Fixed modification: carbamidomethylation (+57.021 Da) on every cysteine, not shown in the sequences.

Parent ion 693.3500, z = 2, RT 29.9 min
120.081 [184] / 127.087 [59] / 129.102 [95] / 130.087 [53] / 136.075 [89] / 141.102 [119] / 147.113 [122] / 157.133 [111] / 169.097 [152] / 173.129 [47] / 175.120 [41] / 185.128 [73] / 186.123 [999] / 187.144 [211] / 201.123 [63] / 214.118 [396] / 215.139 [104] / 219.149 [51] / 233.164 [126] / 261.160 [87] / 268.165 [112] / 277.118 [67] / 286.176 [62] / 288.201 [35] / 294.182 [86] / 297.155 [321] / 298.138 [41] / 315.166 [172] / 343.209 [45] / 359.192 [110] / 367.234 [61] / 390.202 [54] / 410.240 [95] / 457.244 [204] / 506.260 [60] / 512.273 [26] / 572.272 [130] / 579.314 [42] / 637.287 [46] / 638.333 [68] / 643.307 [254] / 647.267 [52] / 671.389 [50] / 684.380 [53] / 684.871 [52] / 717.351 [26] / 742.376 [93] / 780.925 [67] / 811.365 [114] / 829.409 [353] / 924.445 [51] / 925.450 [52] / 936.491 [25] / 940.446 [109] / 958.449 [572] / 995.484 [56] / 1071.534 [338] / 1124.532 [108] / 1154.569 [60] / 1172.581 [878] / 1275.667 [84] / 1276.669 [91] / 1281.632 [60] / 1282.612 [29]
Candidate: NVTIESVADYFK, 99%
Monoisotopic mass: 1384.6874 Da
Mass error: -1.4 ppm
Matched intensity: 70%
Bonds covered: 10 of 11
Source protein: RNA-binding protein FUS (FUS, P35637)
Residues: 295-306
Organism: Homo sapiens
Stretches of unproven order: N1-V2
Fragment assignments:
- y1, 147.113
- y2, 294.182
- y3, 457.244
- y4, 572.272
- y5, 643.307
- y6, 742.376
- y7, 829.409
- y8, 958.449
- y9, 1071.534
- y10, 1172.581
- b2, 214.118
- b3, 315.166
- y1-H2O, 129.102
- y1-NH3, 130.087
- y8-H2O, 940.446
- y10-H2O, 1154.569
- b3-H2O, 297.155
- b3-NH3, 298.138
- b4-H2O, 410.240
- a2, 186.123
- int VT-CO, 173.129
- int TI-CO, 187.144
- int VT, 201.123
- int TI, 215.139
- immonium F, 120.081
- immonium Y, 136.075

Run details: Sampled organism(s): Homo sapiens. Sample details: run type: fraction series; strain: HEK293; material: cells; fraction: 08. Note that fragmentation was by HCD.